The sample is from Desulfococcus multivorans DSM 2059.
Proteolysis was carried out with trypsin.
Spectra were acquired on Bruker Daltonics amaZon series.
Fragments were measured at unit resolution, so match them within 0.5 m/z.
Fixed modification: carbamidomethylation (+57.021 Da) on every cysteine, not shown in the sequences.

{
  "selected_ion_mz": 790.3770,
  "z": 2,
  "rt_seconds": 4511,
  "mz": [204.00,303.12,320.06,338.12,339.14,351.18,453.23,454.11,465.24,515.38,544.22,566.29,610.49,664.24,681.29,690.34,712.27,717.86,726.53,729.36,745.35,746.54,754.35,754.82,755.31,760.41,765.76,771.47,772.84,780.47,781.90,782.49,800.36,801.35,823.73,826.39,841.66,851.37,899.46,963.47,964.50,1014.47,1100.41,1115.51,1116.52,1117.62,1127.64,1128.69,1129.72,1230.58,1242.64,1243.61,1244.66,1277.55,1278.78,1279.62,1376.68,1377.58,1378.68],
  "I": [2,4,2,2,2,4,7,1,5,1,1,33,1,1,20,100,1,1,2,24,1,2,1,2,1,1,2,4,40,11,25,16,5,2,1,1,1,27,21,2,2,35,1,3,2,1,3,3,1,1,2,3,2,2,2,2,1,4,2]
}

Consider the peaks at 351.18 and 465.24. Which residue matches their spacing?
A residue mass of 114.04, that of asparagine (N), matches the observed gap of 114.06.

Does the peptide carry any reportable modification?
No, none to report.

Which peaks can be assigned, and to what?
- b3-H2O+, 320.06
- y3+, 351.18
- b4+, 453.23
- b4+ 13C, 454.11
- y4+, 465.24
- y5+ or b5+, 566.29
- b6+, 681.29
- y12++, 690.34
- y6+, 729.36
- y13++, 754.82
- b7+, 780.47
- y7+, 800.36
- y7+ 13C, 801.35
- b8+, 851.37
- y8+, 899.46
- y9+, 1014.47
- b10+, 1115.51
- b10+ 13C, 1116.52
- y10+, 1127.64
- y10+ 13C, 1128.69

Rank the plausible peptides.
AEHDIDVAYTNFGK
ID confidence: 0.99

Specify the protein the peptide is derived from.
ATP synthase gamma chain (atpG, S7TQY4), residues 108 to 121.